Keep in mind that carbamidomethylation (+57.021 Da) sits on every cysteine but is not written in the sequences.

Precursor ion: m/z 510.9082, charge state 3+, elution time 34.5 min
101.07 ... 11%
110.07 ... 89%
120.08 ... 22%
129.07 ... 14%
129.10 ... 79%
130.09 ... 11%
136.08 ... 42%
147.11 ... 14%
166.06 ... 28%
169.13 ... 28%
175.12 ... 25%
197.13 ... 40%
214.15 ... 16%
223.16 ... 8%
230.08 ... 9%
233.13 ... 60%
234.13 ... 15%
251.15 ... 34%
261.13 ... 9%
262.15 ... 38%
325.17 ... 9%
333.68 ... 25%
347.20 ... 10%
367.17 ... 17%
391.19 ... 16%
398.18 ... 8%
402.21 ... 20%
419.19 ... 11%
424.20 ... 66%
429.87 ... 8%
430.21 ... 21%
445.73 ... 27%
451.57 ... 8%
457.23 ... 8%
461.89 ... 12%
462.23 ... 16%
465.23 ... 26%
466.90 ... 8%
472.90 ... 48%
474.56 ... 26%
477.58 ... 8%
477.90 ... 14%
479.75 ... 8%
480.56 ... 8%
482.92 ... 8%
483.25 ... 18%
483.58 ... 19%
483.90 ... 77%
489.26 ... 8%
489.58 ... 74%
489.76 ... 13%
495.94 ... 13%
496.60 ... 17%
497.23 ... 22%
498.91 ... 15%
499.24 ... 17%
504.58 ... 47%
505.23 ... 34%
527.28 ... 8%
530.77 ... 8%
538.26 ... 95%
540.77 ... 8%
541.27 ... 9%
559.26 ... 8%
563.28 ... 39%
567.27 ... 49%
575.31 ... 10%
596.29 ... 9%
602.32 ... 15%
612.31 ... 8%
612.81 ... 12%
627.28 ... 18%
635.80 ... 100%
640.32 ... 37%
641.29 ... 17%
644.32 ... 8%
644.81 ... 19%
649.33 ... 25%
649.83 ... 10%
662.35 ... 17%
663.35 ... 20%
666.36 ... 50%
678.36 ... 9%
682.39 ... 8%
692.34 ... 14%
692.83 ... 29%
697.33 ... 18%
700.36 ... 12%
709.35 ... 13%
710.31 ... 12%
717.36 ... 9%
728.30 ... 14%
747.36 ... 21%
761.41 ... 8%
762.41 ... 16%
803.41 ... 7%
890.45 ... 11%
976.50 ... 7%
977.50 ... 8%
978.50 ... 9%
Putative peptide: M[Oxidation]LHNESHKFESR
How sure: very strong
Also possible: none
PTMs: oxidation on M1 | Molecular formula: C64H99N21O21S | Error: -1.1 ppm | Explained intensity: 45% | Protein match: Phosphoribosylformylglycinamidine synthase (purL, A0A139LU84) | Species: Bacteroides intestinalis
Peak labels: imm. H 110.07; imm. F 120.08; y1 175.12; b2-CH4SO 197.13; a2 233.13; b2 261.13; y2 262.15; y5-NH3^2 325.17; y5^2 333.68; y3 391.19; b3 398.18; y6^2 402.21; y10^3 424.20; y7^2 445.73; y11^3 461.89; y11^3 isotope 462.23; precursor-CH4SO^3 489.58; b8^2 497.23; precursor-NH3^3 505.23; y4 538.26; y9^2 567.27; y10-NH3^2 627.28; y10^2 635.80; y5-NH3 649.33; y5 666.36; y11^2 692.34; b6 728.30; y6 803.41; y7 890.45

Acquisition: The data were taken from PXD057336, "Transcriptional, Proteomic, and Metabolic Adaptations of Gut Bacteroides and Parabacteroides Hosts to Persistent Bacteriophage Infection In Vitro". Digestion was done with trypsin. The peptide ions were fragmented by HCD; the mass spectrometer was Orbitrap Exploris 480.